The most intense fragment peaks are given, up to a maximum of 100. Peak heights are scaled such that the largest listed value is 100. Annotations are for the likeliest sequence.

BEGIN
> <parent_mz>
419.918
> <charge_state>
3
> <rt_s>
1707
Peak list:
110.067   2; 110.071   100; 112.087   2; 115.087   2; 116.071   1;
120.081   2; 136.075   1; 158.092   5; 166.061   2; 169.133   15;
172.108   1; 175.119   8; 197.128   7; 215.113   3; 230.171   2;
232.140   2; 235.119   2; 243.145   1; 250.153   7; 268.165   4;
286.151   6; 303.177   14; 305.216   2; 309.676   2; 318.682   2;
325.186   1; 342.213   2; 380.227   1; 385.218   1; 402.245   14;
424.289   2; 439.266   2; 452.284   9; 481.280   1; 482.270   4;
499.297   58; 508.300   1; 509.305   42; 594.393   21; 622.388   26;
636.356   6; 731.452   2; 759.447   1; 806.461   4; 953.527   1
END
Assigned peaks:
- 110.071: imm. H
- 112.087: imm. R-NH3
- 120.081: imm. F
- 158.092: y1-NH3
- 169.133: internal PV-CO
- 175.119: y1
- 197.128: internal PV
- 215.113: y2-NH3
- 232.140: y2
- 235.119: internal HP
- 250.153: y5++
- 268.165: internal PVA
- 286.151: y3-NH3
- 303.177: y3
- 305.216: whole tag
- 318.682: y6++
- 325.186: internal PVAG
- 380.227: b4++
- 385.218: y4-NH3
- 402.245: y4
- 424.289: a1
- 452.284: b1
- 482.270: y5-NH3
- 499.297: y5
- 509.305: b2
- 594.393: a3
- 622.388: b3
- 636.356: y6
- 731.452: a4
- 759.447: b4
- 806.461: y8
Likeliest peptide: [TMTpro]-FGIHPVAGR (almost certain, 99%)
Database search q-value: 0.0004; Observed mass: 1256.732 Da; Residues whose order the peaks leave open: none

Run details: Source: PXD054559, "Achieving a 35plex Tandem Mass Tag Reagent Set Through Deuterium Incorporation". Material from Homo sapiens was analysed. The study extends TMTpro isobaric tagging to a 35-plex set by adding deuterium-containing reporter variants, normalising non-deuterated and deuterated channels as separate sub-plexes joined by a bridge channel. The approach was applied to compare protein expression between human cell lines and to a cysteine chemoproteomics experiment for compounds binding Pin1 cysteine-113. Sample details: material: cells. Enzyme used for proteolysis: trypsin. Precursor fragmentation: HCD.